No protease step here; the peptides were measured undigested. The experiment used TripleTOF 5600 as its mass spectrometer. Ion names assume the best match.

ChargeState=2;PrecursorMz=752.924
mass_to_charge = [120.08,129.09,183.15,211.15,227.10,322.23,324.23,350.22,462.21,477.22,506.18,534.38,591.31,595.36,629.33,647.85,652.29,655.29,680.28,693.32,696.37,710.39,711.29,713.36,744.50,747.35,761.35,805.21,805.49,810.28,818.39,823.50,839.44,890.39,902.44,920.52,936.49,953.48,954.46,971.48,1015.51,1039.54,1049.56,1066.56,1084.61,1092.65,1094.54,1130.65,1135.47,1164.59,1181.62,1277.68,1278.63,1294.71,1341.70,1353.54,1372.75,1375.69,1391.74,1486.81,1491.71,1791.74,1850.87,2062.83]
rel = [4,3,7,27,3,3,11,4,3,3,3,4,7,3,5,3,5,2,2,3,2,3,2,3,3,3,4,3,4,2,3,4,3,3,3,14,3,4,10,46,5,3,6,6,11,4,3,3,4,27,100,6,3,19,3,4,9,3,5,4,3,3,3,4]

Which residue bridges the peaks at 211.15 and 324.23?
Peak-to-peak difference 113.08; matches leucine or isoleucine (L/I), residue mass 113.08.

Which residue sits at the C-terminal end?
Asparagine (N)

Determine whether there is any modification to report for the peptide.
No modification to report.

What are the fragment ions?
183.15 -> a2, 211.15 -> b2, 324.23 -> b3, 506.18 -> y4, 534.38 -> b5, 591.31 -> y10^2+, 647.85 -> y11^2+, 696.37 -> y12^2+, 744.50 -> b7, 761.35 -> y6, 953.48 -> y8-H2O, 954.46 -> y8-NH3, 971.48 -> y8, 1066.56 -> y9-H2O, 1164.59 -> y10-NH3, 1181.62 -> y10, 1277.68 -> y11-NH3, 1294.71 -> y11, 1391.74 -> y12

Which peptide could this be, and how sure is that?
LPLPLPIRVEDEN 0.99

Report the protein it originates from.
Desmocollin-3 (DSC3, Q14574), residues 225 to 237.

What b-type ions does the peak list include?
b2, b3, b5 and b7.

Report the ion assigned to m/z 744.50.
The signal at m/z 744.50 corresponds to b7, namely the first 7 residues (LPLPLPI), charge 1+.

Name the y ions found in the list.
y4, y6, y8, y10, y11 and y12.